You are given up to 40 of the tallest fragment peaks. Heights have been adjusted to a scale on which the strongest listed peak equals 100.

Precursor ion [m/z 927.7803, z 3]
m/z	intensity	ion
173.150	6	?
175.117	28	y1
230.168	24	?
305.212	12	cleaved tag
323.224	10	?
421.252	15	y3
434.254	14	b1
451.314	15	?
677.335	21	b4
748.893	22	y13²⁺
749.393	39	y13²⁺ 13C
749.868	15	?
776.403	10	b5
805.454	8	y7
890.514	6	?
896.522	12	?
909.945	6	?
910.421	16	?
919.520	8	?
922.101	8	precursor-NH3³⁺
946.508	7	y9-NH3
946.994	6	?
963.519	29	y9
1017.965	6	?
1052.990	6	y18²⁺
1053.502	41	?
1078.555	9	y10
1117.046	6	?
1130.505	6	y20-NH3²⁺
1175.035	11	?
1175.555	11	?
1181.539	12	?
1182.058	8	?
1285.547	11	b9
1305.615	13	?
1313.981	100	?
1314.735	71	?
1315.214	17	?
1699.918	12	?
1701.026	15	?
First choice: [+304.2071]-EAGDVC[+57.0215]YADVYRDGTGVVEFVR (strong, 90%)
PTMs: a TMTpro tag on the N-terminus and carbamidomethylation on C6
Formula: C115[13C]7H186N30[15N]2O40S
Calculated mass: 2780.3400 Da
Bond coverage: 9 of 21
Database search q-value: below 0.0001

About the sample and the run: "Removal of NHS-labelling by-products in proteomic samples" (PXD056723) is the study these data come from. Species in the dataset: Homo sapiens and Bos taurus. Recorded for this sample: strain: Expi293; material: cell line tryptic peptides; treatment: Tris quench. The sample was digested using trypsin. Setup: Orbitrap Ascend, HCD.